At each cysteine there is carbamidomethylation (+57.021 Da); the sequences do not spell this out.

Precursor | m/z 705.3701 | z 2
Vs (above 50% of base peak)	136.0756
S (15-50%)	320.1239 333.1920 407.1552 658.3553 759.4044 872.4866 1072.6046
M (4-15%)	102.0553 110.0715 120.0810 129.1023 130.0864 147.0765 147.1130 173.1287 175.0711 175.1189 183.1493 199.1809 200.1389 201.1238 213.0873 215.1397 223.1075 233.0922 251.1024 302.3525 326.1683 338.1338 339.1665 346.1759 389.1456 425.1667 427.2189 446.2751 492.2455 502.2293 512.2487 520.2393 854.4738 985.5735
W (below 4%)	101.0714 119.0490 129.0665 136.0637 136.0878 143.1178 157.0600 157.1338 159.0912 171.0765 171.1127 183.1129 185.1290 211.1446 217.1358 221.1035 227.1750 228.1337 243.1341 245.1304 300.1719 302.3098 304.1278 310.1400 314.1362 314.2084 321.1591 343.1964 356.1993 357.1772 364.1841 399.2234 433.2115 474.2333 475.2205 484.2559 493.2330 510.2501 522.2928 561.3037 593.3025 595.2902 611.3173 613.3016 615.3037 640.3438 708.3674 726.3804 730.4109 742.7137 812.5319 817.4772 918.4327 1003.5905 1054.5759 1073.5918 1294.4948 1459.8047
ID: SSYSILTPDLWK
Conf.: 99%
Theoretical neutral mass: 1408.7238 Da
Cleavages seen: 10 of 11
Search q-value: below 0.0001
Protein match: Small ribosomal subunit protein uS5 (QR46_1976, A0A132NV98)
Residues: 229-240
Organism: Giardia duodenalis
Precursor neutral mass: 1408.726 Da
Stretches of unproven order: none
Fragment annotation:
129.10	y1-H2O+
130.09	y1-NH3+
136.08	imm Y
147.08	a2+
147.11	y1+
157.06	b2-H2O+
159.09	imm W
173.13	internal-SI-CO
175.07	b2+
183.11	internal-SI-H2O
199.18	internal-IL-CO
201.12	internal-SI
213.09	internal-PD
215.14	internal-LT
223.11	internal-SY-CO
227.18	internal-IL
233.09	internal-SY-H2O
251.10	internal-SY
300.17	internal-LW
310.14	a3+
314.14	internal-TPD
314.21	internal-SIL
320.12	b3-H2O+
326.17	internal-PDL
333.19	y2+
338.13	b3+
346.18	internal-YSI-H2O
364.18	internal-YSI
407.16	b4-H2O+
425.17	b4+
427.22	internal-LTPD
446.28	y3+
512.25	internal-PDLW
520.24	b5-H2O+
561.30	y4+
640.34	y5-H2O+
658.36	y5+
759.40	y6+
854.47	y7-H2O+
872.49	y7+
985.57	y8+
1072.60	y9+

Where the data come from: This sample is of Giardia duodenalis assemblage B origin. Proteins were digested with trypsin. Measured on Q Exactive HF (HCD).